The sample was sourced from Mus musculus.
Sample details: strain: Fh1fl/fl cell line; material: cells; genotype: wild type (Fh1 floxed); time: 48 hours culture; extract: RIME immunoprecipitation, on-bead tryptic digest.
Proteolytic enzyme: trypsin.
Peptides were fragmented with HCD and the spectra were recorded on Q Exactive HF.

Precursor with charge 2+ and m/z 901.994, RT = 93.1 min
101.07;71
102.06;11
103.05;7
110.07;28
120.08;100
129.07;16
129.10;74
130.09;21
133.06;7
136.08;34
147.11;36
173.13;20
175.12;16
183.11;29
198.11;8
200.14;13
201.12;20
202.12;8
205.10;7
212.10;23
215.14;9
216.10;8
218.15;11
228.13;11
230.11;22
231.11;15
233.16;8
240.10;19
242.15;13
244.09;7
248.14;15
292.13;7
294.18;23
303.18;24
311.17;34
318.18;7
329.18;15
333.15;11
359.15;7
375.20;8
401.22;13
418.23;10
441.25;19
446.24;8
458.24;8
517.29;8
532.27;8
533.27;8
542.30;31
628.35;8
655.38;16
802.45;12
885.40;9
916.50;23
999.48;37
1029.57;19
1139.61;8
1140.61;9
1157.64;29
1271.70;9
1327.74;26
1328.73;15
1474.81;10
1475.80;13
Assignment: VTQFGLQLNFLTFFK, probability 0.99
Modified residues: none
Monoisotopic mass: 1801.9767 Da
Source protein: Protein RRP5 homolog (Pdcd11, Q6NS46)
Residues the ladder does not order: V1-T2
Peak assignments:
101.07;71 immonium Q
102.06;11 none
103.05;7 none
110.07;28 none
120.08;100 immonium F
129.07;16 none
129.10;74 y1-H2O
130.09;21 y1-NH3
133.06;7 none
136.08;34 none
147.11;36 y1
173.13;20 a2
175.12;16 none
183.11;29 b2-H2O
198.11;8 none
200.14;13 LN-CO internal
201.12;20 b2
202.12;8 TQ-CO internal
205.10;7 FG internal
212.10;23 TQ-H2O internal
215.14;9 LT internal
216.10;8 none
218.15;11 none
228.13;11 LN internal
230.11;22 TQ internal
231.11;15 none
233.16;8 none
240.10;19 none
242.15;13 LQ internal
244.09;7 none
248.14;15 none
292.13;7 none
294.18;23 y2
303.18;24 none
311.17;34 b3-H2O
318.18;7 FGL internal
329.18;15 b3
333.15;11 QFG internal
359.15;7 none
375.20;8 LNF internal
401.22;13 none
418.23;10 none
441.25;19 y3
446.24;8 QFGL internal
458.24;8 b4-H2O
517.29;8 none
532.27;8 none
533.27;8 b5
542.30;31 y4
628.35;8 b6-H2O
655.38;16 y5
802.45;12 y6
885.40;9 none
916.50;23 y7
999.48;37 none
1029.57;19 y8
1139.61;8 y9-H2O
1140.61;9 y9-NH3
1157.64;29 y9
1271.70;9 none
1327.74;26 y11
1328.73;15 none
1474.81;10 y12
1475.80;13 y12 iso1